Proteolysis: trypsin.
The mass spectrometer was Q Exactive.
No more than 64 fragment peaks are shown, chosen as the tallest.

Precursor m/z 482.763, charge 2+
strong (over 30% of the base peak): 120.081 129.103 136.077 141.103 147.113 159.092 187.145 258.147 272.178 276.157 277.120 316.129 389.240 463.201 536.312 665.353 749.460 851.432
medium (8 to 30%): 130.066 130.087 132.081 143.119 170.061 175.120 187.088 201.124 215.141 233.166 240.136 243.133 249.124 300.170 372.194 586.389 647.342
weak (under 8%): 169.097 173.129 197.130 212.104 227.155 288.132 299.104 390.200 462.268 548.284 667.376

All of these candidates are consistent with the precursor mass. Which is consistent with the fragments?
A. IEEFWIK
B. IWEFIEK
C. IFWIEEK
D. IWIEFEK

B, sequence IWEFIEK. b and y ions that find a matching peak: 3 for A, 7 for B, 3 for C and 5 for D.

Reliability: 99%
Peak labels: 120.08 is F immonium, 129.10 is y1-18, 130.09 is y1-17, 147.11 is y1, 159.09 is W immonium, 215.14 is int. IE-28, 243.13 is int. IE, 249.12 is int. EF-28, 258.15 is y2-18, 272.18 is a2, 276.16 is y2, 277.12 is int. EF, 300.17 is b2, 316.13 is int. WE, 389.24 is y3, 463.20 is int. WEF, 536.31 is y4, 647.34 is y5-18, 665.35 is y5, 851.43 is y6